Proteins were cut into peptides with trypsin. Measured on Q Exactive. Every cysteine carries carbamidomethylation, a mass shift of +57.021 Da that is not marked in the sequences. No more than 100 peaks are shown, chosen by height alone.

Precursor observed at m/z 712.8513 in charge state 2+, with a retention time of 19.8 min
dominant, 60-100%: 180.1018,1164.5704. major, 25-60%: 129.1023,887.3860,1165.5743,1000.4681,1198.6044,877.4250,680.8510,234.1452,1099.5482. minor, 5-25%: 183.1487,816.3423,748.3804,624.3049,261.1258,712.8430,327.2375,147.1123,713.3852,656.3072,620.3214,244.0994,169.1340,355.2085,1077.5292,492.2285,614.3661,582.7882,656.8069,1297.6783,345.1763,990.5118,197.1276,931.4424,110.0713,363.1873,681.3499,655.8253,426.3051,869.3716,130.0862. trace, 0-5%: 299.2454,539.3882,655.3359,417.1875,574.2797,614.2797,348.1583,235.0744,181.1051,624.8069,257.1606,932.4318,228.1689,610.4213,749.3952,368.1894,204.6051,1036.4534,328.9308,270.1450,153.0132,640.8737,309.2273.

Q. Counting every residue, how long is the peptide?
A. Length: 12 residues.

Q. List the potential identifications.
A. IM(+15.99)SSLEQKEESK
Confidence: high, 99%

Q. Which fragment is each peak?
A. {"129.1023": "y1-H2O", "130.0862": "y1-NH3", "147.1123": "y1", "197.1276": "b2-CH4SO", "234.1452": "y2", "261.1258": "b2", "345.1763": "y3-H2O", "348.1583": "b3", "363.1873": "y3", "492.2285": "y4", "574.2797": "y10-NH3++", "582.7882": "y10++", "620.3214": "y5", "624.3049": "y11-CH4SO++", "624.8069": "y11-CH4SO++ 13C", "656.3072": "y11++", "656.8069": "y11++ 13C", "680.8510": "parent-CH4SO++", "681.3499": "parent-CH4SO++ 13C", "712.8430": "parent++", "748.3804": "y6", "877.4250": "y7", "990.5118": "y8", "1077.5292": "y9", "1164.5704": "y10", "1165.5743": "y10 13C"}
Probably mixed in: KVVVIASDGSDHAK (2+), giving b2 228.1689, b3 327.2375, y3 355.2085, b4 426.3051, b5 539.3882, y8 816.3423, y9 887.3860, y10 1000.4681, y12 1198.6044, y13 1297.6783